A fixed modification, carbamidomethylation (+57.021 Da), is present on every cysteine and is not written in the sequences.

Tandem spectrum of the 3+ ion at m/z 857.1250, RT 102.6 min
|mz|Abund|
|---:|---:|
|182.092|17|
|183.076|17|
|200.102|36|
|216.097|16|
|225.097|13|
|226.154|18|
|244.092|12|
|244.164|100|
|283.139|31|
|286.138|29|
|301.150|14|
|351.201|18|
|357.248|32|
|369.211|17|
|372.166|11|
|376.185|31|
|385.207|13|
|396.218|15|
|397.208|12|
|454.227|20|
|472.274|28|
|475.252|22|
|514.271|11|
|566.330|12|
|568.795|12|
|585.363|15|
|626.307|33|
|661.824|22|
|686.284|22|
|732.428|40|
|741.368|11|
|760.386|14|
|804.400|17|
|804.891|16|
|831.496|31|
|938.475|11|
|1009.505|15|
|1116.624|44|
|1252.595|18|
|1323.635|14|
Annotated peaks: y2 +PK at 244.164, y3 +L at 357.248, y4 +D at 472.274, y5 +L at 585.363, y6 +F at 732.428, y7 +V at 831.496, y10 +GDI at 1116.624, b2 +QA at 200.102, b3 +T at 301.150, y2-H2O at 226.154, b2-H2O at 182.092, b2-NH3 at 183.076, b3-H2O at 283.139, b4-H2O at 396.218, b4-NH3 at 397.208, b5-NH3 at 454.227, b6-H2O at 566.330, b9-NH3 at 938.475, b10-NH3 at 1009.505, b11-H2O++ at 568.795, b12-NH3 at 1252.595, b12-H2O++ at 626.307, b13-NH3 at 1323.635, b13-H2O++ at 661.824, internal-QD-CO at 216.097, internal-SH at 225.097, internal-QD at 244.092, internal-LGD at 286.138, internal-SHF at 372.166, internal-FLD at 376.185, internal-GDIV at 385.207, internal-DIVF at 475.252
Interpretation: QATIGISHFAQDALGDIVFLDLPK [90%]
Mods: none | Chemical formula: C118H185N29O35 | Error: -2.2 ppm | Matched intensity: 86% | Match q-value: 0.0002 | Protein match: Glycine cleavage system H protein (gcvH, A0A0K2GBJ0) | Residues: 21-44

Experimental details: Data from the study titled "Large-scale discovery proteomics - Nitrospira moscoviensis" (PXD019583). The sample originates from Nitrospira moscoviensis. The sample: run type: fraction series; strain: M-1; genome: NZ_CP011801.1; material: cells; medium: NOB mineral salts medium with nitrite; setting: membrane bioreactor, steady state; extract: soluble protein fraction, high pH reversed-phase fractionated; fraction: high pH fraction 7. Cleaved with trypsin. The instrument used was Q Exactive.